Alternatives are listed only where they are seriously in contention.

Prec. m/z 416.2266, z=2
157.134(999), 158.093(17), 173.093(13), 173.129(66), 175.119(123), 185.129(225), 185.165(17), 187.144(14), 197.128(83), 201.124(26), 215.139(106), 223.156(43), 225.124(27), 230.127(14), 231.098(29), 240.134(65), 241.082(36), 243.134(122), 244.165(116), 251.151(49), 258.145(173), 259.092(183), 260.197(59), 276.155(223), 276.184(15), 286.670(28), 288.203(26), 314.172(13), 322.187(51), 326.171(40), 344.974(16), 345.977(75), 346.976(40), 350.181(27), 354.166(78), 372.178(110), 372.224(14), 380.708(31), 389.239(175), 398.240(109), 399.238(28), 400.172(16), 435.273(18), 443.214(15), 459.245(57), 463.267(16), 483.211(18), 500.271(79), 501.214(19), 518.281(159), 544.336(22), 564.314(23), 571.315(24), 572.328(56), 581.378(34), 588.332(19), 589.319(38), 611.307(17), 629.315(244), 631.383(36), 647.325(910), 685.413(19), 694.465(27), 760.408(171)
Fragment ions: y2 +EK at 276.155, y3 +I at 389.239, y4 +E at 518.281, y5 +E at 647.325, y6 +L at 760.408, y6++ at 380.708, b2 +AL at 185.129, b3 +E at 314.172, b4 +E at 443.214, y2-H2O at 258.145, y4-H2O at 500.271, y5-H2O at 629.315, a2 at 157.134, int(LE-CO) at 215.139, int(LE-H2O) at 225.124, int(EE-CO) at 231.098, int(EE-H2O) at 241.082, int(LE) at 243.134, int(EE) at 259.092, int(LEE-H2O) at 354.166, int(LEE) at 372.178
ID: ALEEIEK
Certainty: 95%
Modified residues: none | Chemical formula: C36H62N8O14 | Theoretical neutral mass: 830.4385 Da | Error: +0.1 ppm | Bond coverage: 5 of 6 | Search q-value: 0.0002 | Neutral mass: 830.439 Da | Stretches of unproven order: E6-K7

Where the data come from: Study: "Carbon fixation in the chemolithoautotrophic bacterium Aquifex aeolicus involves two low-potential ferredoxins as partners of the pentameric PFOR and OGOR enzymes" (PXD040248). The sample analysed here came from Aquifex aeolicus. Sample conditions: strain: VF5; material: cells; medium: SME mineral medium with thiosulfate under H2/CO2; time: late exponential phase; extract: total protein extract (5% SDS), S-Trap digestion. Proteolysis was carried out with trypsin. Acquisition: HCD on Q Exactive.